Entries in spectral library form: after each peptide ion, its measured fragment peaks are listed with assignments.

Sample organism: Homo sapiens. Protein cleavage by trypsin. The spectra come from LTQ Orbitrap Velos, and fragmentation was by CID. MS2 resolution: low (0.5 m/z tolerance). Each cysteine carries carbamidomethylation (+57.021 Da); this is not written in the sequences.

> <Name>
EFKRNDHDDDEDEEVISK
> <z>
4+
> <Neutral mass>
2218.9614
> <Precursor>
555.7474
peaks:
m=234.08;h=0.20 [y2+] m=244.93;h=0.09 m=347.16;h=0.42 [y3+] m=348.19;h=0.08 m=391.83;h=0.10 m=410.31;h=0.11 [y7++]
m=418.87;h=0.24 m=424.98;h=0.09 m=446.26;h=0.59 [y4+] m=447.25;h=0.15 [y4+ iso1] m=452.66;h=0.15 m=458.45;h=0.09
m=461.98;h=0.35 m=465.83;h=0.11 m=468.00;h=0.28 m=494.32;h=0.30 m=500.33;h=1.00 m=502.80;h=0.32
m=506.22;h=0.96 [b12+++] m=506.87;h=0.11 m=511.07;h=0.09 m=512.41;h=0.10 m=519.01;h=0.11 m=521.58;h=0.11
m=525.39;h=0.11 m=527.93;h=0.15 m=530.68;h=0.16 m=570.18;h=0.09 m=574.44;h=0.13 m=575.28;h=0.68 [y5+]
m=576.46;h=0.29 [y5+ iso1] m=577.29;h=0.09 m=580.36;h=0.20 m=586.29;h=0.40 m=587.09;h=0.08 m=592.35;h=0.52 [b14+++]
m=618.57;h=0.11 m=619.55;h=0.18 m=625.45;h=0.20 m=627.84;h=0.36 [b10-H2O++] m=636.97;h=0.22 [b10++] m=657.86;h=0.10
m=683.45;h=0.09 m=686.31;h=0.10 [y6-H2O+] m=692.42;h=0.50 [b11-H2O++ or b17+++] m=701.38;h=0.69 [b11++] m=702.24;h=0.10 m=704.35;h=0.32 [y6+]
m=705.36;h=0.11 [y6+ iso1] m=740.92;h=0.19 m=749.93;h=0.46 [b12-H2O++] m=758.93;h=0.83 [b12++] m=759.78;h=0.12 m=814.47;h=0.22 [b13-H2O++]
m=819.38;h=0.24 [y7+] m=823.39;h=0.46 [b13++] m=869.72;h=0.10 m=870.55;h=0.12 m=879.01;h=0.43 m=879.95;h=0.09
m=887.97;h=0.69 [b14++] m=888.92;h=0.17 m=928.54;h=0.13 [b15-H2O++] m=937.52;h=0.28 [b15++]
END
P(correct): 99%